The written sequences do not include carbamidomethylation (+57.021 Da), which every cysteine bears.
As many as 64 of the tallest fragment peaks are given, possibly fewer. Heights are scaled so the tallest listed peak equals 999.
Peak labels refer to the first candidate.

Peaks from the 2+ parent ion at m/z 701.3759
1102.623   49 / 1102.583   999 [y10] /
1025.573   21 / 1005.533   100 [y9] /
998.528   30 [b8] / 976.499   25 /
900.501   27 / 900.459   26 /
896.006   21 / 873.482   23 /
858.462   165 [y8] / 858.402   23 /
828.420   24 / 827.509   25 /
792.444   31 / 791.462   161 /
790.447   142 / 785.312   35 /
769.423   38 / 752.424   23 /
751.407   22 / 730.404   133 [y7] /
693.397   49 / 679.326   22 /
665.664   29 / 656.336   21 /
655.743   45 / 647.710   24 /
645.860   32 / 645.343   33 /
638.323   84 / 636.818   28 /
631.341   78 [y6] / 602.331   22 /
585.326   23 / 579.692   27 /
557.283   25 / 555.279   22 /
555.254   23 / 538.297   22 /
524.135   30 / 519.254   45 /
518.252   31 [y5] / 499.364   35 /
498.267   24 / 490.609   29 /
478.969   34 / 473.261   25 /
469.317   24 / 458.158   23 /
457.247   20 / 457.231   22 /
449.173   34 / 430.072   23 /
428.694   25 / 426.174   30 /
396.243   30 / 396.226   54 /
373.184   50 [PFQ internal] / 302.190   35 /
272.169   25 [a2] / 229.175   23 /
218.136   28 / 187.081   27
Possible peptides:
  LWPFQVINEAGK - 0.99
PTMs: none
Monoisotopic mass: 1400.7452 Da
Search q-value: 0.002
Measured neutral mass: 1400.737 Da
Residues the ladder does not order: L1-W2, E9-K12

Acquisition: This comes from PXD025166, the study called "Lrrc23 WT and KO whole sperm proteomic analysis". organism=Mus musculus. Peptides were produced with trypsin as the protease. Spectra from timsTOF Pro.